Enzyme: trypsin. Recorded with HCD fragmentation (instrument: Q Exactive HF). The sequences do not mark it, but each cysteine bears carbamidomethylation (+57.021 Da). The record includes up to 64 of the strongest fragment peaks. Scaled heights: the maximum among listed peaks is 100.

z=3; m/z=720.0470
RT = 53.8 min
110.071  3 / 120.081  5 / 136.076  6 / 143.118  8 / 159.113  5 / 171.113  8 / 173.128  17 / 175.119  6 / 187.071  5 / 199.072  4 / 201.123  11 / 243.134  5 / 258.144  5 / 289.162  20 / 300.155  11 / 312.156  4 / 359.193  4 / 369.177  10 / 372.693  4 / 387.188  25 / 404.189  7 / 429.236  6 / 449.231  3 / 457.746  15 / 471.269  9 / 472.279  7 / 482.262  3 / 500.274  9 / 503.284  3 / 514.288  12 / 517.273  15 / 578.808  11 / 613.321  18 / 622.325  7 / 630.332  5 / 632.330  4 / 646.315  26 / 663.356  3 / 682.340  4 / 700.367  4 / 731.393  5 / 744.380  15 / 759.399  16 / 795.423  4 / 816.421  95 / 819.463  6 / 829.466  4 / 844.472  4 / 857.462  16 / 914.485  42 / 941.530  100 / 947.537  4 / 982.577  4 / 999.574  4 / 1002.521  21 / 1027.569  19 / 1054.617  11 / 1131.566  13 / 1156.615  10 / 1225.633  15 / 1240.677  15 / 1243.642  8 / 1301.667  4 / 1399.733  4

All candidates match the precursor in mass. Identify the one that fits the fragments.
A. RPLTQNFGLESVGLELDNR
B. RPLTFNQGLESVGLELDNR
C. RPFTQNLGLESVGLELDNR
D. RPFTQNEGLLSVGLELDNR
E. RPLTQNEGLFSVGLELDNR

Chosen: C (RPFTQNLGLESVGLELDNR). Totals of matched b and y ions: 22 for A, 22 for B, 25 for C, 17 for D and 14 for E.

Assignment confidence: very strong, 99%
Peak identities: y(1) +R 175.119 | y(2) +N 289.162 | y(3) +D 404.189 | y(4) +L 517.273 | y(5) +E 646.315 | y(6) +L 759.399 | y(7) +G 816.421 | y(9) +SV 1002.521 | y(10) +E 1131.566 | y(12) +GL 1301.667 | b(5) 630.332 | b(6) +N 744.380 | b(6)^2 372.693 | b(7) +L 857.462 | b(7)^2 429.236 | b(8) +G 914.485 | b(8)^2 457.746 | b(9) +L 1027.569 | b(9)^2 514.288 | b(10) +E 1156.615 | b(10)^2 578.808 | b(11) +S 1243.642 | b(11)^2 622.325 | b(13) +VG 1399.733 | b(13)^2 700.367 | b(8)-17^2 449.231 | b(11)-18 1225.633 | a(7) 829.466 | a(9) 999.574 | int(LG-28) 143.118 | int(LG) 171.113 | int(LE) 243.134 | int(GLE) 300.155 | int(GLES) 387.188 | immonium F 120.081